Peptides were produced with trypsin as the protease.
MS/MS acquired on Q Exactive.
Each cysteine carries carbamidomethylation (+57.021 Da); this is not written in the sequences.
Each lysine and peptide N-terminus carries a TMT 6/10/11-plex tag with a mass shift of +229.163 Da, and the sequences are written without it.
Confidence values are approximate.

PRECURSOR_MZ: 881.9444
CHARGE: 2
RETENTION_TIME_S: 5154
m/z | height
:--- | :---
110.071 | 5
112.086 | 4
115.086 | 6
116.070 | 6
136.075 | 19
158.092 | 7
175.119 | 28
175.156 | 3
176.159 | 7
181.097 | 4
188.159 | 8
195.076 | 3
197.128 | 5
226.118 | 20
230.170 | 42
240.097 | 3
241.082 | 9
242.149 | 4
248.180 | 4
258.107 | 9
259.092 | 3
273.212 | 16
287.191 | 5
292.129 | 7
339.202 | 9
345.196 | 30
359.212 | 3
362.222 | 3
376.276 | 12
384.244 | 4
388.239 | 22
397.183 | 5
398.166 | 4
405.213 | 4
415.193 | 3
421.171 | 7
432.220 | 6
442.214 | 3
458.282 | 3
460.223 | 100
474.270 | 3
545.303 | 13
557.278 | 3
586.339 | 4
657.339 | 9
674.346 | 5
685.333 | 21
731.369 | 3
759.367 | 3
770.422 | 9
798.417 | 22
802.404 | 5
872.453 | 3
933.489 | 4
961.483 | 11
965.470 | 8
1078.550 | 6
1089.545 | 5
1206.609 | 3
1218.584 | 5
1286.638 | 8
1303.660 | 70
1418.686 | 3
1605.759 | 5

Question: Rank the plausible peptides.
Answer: {"DDPQLYQEIQER": 0.99}

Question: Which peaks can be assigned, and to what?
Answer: y1+ (175.119); y3+ (432.220); y4+ (545.303); y5+ (674.346); y6+ (802.404); y7+ (965.470); y8+ (1078.550); y9+ (1206.609); y10+ (1303.660); y11+ (1418.686); b1+ (345.196); b2+ (460.223); b3+ (557.278); b4+ (685.333); b5+ (798.417); b6+ (961.483); b7+ (1089.545); b8+ (1218.584); y1-NH3+ (158.092); y3-NH3+ (415.193); y10-NH3+ (1286.638); b2-H2O+ (442.214); a4+ (657.339); a5+ (770.422); a6+ (933.489); PQ internal (226.118); QE-H2O internal (240.097); QL internal (242.149); QE internal (258.107); YQ internal (292.129); PQL internal (339.202); QLY internal (405.213); YQE internal (421.171); PQLYQE internal (759.367); imm(R-NH3) (112.086); imm(Y) (136.075); whole tag (230.170)